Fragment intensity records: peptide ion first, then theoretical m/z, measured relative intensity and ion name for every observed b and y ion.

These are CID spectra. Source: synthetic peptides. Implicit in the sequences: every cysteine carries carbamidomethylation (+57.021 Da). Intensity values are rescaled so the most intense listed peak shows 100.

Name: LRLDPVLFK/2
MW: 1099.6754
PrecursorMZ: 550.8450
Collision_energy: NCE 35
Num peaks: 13
253.67 2 y4^2+
270.19 1 b2
294.18 16 y2
404.26 4 b7^2+
407.27 10 y3
477.79 3 b8^2+
498.30 100 b4
595.36 1 b5
603.39 80 y5
694.42 17 b6
807.51 43 b7
831.50 4 y7
954.58 23 b8

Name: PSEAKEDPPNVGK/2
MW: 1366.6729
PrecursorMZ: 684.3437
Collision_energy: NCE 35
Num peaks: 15
314.13 1 b3
385.17 3 b4
513.27 3 b5
514.30 2 y5
527.78 1 y10^2+
582.78 1 b11^2+
611.35 100 y6
635.82 2 y12^2+
642.31 3 b6
726.38 2 y7
757.34 80 b7
855.42 4 y8
983.52 2 y9
1054.55 3 y10
1164.55 2 b11

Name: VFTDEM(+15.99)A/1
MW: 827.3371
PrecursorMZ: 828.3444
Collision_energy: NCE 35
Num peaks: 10
237.09 3 y2
247.14 2 b2
348.19 11 b3
366.13 11 y3
463.22 14 b4
481.16 17 y4
582.21 83 y5
592.26 59 b5
729.28 5 y6
739.30 100 b6

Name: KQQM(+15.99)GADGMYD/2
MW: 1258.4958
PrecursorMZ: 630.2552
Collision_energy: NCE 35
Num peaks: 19
257.16 2 b2
297.11 39 y2
385.22 3 b3
428.15 3 y3
482.20 9 b9^2+
485.17 4 y4
532.25 20 b4
563.74 100 b10^2+
589.28 3 b5
600.20 11 y5
660.31 18 b6
671.23 2 y6
728.26 6 y7
775.34 14 b7
832.36 7 b8
875.29 6 y8
963.40 82 b9
1003.35 4 y9
1126.47 1 b10

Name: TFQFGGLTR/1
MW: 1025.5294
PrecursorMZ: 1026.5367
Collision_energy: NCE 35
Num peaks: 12
377.18 21 b3
389.25 21 y3
446.27 26 y4
503.29 62 y5
524.25 29 b4
581.27 13 b5
638.29 32 b6
650.36 100 y6
751.38 74 b7
778.42 54 y7
852.43 47 b8
925.49 87 y8

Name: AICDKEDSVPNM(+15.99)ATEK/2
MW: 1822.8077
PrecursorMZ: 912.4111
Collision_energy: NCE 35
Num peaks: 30
276.16 2 y2
345.16 2 b3
377.20 2 y3
448.24 3 y4
460.19 3 b4
588.28 4 b5
595.28 2 y5
682.82 9 y12^2+
709.32 3 y6
717.32 9 b6
724.31 2 b13^2+
740.34 3 y13^2+
774.84 1 b14^2+
806.37 100 y7
820.35 21 y14^2+
832.35 23 b7
876.89 2 y15^2+
905.44 3 y8
919.38 1 b8
992.47 21 y9
1018.45 56 b9
1107.50 13 y10
1229.55 1 b11
1236.54 13 y11
1364.64 4 y12
1376.58 2 b12
1447.62 2 b13
1479.66 3 y13
1548.67 1 b14
1677.71 1 b15

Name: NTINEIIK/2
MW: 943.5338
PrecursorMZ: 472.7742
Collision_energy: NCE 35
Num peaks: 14
147.11 4 y1
216.10 31 b2
260.20 4 y2
329.18 14 b3
365.23 2 y6^2+
373.28 2 y3
415.75 12 y7^2+
443.22 1 b4
502.32 3 y4
616.37 60 y5
685.35 2 b6
729.45 100 y6
798.44 7 b7
830.50 3 y7

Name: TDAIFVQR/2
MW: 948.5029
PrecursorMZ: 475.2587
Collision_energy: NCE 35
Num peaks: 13
175.12 5 y1
217.08 22 b2
288.12 30 b3
303.18 9 y2
367.22 3 y6^2+
401.20 39 b4
402.25 27 y3
548.27 10 b5
549.31 100 y4
647.34 6 b6
662.40 23 y5
733.44 33 y6
775.40 4 b7

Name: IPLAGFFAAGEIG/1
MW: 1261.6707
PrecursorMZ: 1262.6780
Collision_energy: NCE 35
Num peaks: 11
599.36 3 b6
664.33 2 y7
746.42 7 b7
817.46 10 b8
888.50 20 b9
939.46 1 y10
945.52 7 b10
1052.54 1 y11
1074.56 76 b11
1149.59 4 y12
1187.65 100 b12